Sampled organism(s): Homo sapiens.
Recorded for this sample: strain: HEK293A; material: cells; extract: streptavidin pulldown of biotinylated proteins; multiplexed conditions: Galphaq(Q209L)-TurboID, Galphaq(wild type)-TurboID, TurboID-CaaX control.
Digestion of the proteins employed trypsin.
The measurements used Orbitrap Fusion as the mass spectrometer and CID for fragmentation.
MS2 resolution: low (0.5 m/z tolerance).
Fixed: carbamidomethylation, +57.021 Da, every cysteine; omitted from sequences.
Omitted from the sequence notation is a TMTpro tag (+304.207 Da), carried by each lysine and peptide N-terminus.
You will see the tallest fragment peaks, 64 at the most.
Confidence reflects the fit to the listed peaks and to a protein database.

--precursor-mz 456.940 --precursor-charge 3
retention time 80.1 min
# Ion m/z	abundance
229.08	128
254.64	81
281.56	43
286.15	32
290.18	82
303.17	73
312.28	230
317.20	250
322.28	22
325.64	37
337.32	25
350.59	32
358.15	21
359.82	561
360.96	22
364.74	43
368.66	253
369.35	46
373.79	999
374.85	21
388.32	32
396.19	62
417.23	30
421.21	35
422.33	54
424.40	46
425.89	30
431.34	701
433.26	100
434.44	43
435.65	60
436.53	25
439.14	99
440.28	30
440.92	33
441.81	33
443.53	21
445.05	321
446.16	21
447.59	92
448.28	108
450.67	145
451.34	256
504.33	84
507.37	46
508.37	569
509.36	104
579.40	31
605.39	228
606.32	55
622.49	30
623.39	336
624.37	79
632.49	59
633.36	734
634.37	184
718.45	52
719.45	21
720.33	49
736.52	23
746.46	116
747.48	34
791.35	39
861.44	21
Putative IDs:
#1 QAELDGK: secure
Formula: C47[13C]14H103N11[15N]4O19; Share of listed intensity explained: 72%; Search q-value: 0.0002; Organism: Homo sapiens; Observed mass: 1367.798 Da
Ion assignments: [(451.34, "y1"), (508.37, "y2"), (254.64, "y2++"), (623.39, "y3"), (312.28, "y3++"), (736.52, "y4"), (368.66, "y4++"), (504.33, "b2"), (633.36, "b3"), (317.20, "b3++"), (746.46, "b4"), (373.79, "b4++"), (861.44, "b5"), (431.34, "b5++"), (359.82, "y4-H2O++"), (433.26, "b1 or y5++"), (605.39, "a3 or y3-H2O"), (509.36, "y2 isotope"), (624.37, "y3 isotope"), (634.37, "b3 isotope"), (747.48, "b4 isotope")]